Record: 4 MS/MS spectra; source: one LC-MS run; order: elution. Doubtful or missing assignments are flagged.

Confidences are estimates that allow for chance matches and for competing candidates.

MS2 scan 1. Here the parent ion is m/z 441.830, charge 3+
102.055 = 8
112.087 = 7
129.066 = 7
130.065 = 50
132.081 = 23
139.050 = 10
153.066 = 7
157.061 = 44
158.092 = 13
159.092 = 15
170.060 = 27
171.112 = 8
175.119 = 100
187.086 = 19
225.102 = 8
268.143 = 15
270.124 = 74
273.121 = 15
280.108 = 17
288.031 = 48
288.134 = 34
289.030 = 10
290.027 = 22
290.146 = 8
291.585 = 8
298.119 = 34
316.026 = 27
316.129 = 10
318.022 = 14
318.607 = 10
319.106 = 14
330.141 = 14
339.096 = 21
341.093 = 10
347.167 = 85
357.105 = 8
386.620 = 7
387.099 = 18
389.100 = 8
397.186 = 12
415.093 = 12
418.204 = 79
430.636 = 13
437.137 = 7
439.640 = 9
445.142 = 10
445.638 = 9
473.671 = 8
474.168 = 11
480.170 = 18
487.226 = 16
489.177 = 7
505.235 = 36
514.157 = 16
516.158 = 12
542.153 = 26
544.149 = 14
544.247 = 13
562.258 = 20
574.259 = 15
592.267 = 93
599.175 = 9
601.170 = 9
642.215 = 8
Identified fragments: no assignments
Call: no confident match

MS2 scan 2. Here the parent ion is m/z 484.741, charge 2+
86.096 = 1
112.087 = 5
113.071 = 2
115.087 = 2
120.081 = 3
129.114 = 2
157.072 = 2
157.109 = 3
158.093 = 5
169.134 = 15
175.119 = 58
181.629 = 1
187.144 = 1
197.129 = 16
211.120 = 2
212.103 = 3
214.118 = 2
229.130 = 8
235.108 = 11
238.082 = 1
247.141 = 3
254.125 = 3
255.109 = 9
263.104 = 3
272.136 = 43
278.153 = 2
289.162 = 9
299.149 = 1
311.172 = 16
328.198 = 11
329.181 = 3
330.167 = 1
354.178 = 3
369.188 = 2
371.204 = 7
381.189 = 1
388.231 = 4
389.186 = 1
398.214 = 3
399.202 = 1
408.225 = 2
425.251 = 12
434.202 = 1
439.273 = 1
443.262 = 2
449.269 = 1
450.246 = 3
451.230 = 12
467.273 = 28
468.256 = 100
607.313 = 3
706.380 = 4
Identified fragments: no assignments
Call: unknown

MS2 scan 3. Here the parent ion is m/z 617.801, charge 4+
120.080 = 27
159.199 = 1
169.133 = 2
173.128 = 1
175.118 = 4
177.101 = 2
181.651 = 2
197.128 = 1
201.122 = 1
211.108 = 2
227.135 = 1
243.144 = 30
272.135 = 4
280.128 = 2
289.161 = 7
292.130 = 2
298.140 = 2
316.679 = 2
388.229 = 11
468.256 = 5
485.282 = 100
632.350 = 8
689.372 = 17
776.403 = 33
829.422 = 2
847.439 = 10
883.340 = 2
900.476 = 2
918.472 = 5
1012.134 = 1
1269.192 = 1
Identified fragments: no assignments
Call: no peptide assigned

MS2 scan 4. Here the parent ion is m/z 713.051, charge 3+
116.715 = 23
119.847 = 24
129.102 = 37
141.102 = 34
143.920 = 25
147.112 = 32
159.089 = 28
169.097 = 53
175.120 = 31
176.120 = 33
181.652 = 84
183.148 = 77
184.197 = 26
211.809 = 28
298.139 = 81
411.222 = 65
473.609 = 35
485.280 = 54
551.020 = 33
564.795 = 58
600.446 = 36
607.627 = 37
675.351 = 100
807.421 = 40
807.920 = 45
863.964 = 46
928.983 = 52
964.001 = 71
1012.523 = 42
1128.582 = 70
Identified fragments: y1 (147.112), y10 (1128.582), y10(2+) (564.795), y15(2+) (807.421), y16(2+) (863.964), y18(2+) (964.001), y19(2+) (1012.523), y19(3+) (675.351), b4 (411.222), y1-H2O (129.102), a2 (183.148), internal PAE (298.139), y15(2+) iso1 (807.920)
Call: IPAELTAALEPIKDNDEAVK (probable)
Chemical formula: C94H157N23O33

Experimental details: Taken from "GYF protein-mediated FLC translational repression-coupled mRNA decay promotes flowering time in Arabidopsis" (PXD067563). This one is from Arabidopsis thaliana. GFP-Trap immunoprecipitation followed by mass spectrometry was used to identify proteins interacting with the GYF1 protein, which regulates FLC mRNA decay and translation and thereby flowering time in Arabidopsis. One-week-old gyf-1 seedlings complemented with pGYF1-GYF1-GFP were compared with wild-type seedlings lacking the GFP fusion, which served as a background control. Recorded for this sample: material: seedlings; time: 1 week old; genotype: wild type; treatment: GFP-Trap pull-down; extract: GFP-Trap immunoprecipitate, on-bead digest. Protease used: trypsin. The peptide ions were fragmented by HCD; the mass spectrometer was Orbitrap Eclipse.